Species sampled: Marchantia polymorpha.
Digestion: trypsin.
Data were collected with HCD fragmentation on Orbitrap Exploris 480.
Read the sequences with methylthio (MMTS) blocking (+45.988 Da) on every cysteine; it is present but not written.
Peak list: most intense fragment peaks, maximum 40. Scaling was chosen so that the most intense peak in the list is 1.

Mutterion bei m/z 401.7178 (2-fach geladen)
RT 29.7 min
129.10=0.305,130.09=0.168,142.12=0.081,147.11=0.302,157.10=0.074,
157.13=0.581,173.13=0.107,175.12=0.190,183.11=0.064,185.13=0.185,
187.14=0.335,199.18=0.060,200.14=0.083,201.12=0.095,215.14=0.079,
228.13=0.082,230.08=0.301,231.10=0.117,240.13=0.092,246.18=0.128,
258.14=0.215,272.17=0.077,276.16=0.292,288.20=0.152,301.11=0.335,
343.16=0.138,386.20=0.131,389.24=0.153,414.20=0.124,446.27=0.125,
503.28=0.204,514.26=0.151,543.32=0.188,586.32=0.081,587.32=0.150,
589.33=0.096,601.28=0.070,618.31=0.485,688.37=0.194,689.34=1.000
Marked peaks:
* 129.10 = y1-H2O
* 130.09 = y1-NH3
* 147.11 = y1
* 157.13 = a2
* 185.13 = b2
* 200.14 = internal NL-CO
* 228.13 = internal NL
* 230.08 = internal DN
* 258.14 = y2-H2O
* 276.16 = y2
* 301.11 = internal ADN
* 343.16 = internal DNL
* 386.20 = a4
* 389.24 = y3
* 414.20 = b4
* 503.28 = y4
* 601.28 = y5-NH3
* 618.31 = y5
* 689.34 = y6
Candidates, best first:
1) LADNLEK	secure, 98%
Mods: none
Elemental formula: C34H59N9O13
Theoretical neutral mass: 801.4232 Da
Precursor mass error: -2.7 ppm
Matched intensity: 66%
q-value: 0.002
Neutral mass: 801.421 Da
Order not fixed by the main ion series: none